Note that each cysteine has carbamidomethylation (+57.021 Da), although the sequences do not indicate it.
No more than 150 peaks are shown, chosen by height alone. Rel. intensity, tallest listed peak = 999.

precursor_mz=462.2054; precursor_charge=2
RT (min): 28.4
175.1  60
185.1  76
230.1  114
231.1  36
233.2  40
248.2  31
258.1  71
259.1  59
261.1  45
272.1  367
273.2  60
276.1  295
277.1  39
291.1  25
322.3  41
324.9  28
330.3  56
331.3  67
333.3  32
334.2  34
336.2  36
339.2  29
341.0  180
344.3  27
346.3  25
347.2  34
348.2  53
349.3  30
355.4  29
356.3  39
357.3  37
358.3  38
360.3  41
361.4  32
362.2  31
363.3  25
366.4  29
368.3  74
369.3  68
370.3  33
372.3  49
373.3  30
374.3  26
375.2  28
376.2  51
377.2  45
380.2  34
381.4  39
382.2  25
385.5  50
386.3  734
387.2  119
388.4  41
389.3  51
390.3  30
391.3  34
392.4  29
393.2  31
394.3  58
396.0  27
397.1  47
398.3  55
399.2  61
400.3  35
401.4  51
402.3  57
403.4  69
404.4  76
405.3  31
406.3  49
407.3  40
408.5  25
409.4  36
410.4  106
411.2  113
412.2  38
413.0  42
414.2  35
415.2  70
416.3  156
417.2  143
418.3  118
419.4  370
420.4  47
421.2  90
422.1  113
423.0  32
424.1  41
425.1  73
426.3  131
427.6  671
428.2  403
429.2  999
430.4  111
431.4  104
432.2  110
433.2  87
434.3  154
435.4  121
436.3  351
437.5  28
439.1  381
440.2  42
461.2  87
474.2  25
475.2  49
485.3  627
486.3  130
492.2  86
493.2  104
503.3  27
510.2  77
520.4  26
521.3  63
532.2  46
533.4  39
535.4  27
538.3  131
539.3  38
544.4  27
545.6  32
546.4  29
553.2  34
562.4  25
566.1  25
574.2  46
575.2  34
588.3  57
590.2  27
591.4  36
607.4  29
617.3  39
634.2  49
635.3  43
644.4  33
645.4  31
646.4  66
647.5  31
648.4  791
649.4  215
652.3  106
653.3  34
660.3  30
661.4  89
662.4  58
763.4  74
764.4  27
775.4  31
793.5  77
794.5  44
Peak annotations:
y1+	175.1
y2+	272.1
y3+	386.3
y4+	485.3
y5+	648.4
y6+	763.4
b2+	276.1
b3+	439.1
b4+	538.3
b5+	652.3
b2-H2O+	258.1
b5-H2O+	634.2
a3+	411.2
y3+ M+1	387.2
b3+ M+1	440.2
y4+ M+1	486.3
b4+ M+1	539.3
y5+ M+1	649.4
b5+ M+1	653.3
y6+ M+1	764.4
Suggested sequence: CDYVNPR - very high
Matched intensity: 32% | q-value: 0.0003

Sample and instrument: Origin (species): Trypanosoma cruzi Dm28c. Experimental condition: strain: Dm28c; genotype: wild type. The protease here was trypsin. MS instrument: LTQ Orbitrap XL ETD. Fragments were measured at unit resolution, so match them within 0.5 m/z.